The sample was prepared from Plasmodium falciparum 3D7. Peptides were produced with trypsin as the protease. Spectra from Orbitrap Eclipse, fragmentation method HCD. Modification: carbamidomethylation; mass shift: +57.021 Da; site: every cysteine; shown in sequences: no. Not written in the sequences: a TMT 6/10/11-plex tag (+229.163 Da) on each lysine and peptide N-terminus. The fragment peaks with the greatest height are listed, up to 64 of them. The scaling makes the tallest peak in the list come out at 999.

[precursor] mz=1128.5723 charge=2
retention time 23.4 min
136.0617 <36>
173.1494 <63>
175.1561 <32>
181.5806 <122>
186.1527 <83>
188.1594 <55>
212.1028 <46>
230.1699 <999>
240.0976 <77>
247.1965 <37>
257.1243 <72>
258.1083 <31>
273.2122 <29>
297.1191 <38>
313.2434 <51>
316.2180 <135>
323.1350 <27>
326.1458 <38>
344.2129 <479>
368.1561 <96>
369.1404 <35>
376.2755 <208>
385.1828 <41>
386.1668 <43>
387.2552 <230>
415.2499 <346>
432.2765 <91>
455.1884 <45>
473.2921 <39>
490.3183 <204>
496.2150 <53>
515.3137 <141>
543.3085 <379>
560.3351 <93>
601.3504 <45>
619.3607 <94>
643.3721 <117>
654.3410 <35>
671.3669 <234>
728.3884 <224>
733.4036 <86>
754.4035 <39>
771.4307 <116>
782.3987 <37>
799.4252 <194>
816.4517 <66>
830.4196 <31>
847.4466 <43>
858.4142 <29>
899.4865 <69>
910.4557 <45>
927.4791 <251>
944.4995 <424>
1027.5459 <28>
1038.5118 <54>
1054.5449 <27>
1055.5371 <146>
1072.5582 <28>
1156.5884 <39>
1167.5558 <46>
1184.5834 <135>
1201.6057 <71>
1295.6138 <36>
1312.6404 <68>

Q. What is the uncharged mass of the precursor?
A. 2255.130 Da, calculated as (m/z − 1.00728) × 2.

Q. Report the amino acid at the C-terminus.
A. Lysine, i.e. K.

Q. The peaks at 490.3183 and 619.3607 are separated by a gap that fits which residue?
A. Taking the difference yields 129.0424, in agreement with glutamate (E), residue mass 129.0426.

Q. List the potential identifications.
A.
- NAQQGAQQEQPNNENK 99%

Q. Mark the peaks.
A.
int PN: 212.1028
tag ion: 230.1699
int QE-H2O: 240.0976
int QQ: 257.1243
int QE: 258.1083
a1: 316.2180
int PNN: 326.1458
b1: 344.2129
int QQE-H2O: 368.1561
y1: 376.2755
int AQQG: 385.1828
int QQE: 386.1668
a2: 387.2552
b2: 415.2499
int PNNE: 455.1884
y2-NH3: 473.2921
y2: 490.3183
a3: 515.3137
b3: 543.3085
y3-H2O: 601.3504
y3: 619.3607
a4: 643.3721
b4-NH3: 654.3410
b4: 671.3669
b5: 728.3884
y4: 733.4036
a6: 771.4307
b6-NH3: 782.3987
b6: 799.4252
y5-NH3: 830.4196
y5: 847.4466
a7: 899.4865
b7-NH3: 910.4557
b7: 927.4791
y6: 944.4995
a8: 1027.5459
b8-NH3: 1038.5118
y7-H2O: 1054.5449
b8: 1055.5371
y7: 1072.5582
a9: 1156.5884
b9-NH3: 1167.5558
b9: 1184.5834
y8: 1201.6057
b10-NH3: 1295.6138
b10: 1312.6404

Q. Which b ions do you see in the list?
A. b1, b2, b3, b4, b5, b6, b7, b8, b9 and b10.

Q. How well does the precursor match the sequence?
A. Computed m/z 1128.5721, giving +0.2 ppm error.

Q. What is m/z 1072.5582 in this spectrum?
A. m/z 1072.5582 is due to y7, that is, the last 7 residues (QPNNENK), charge 1+.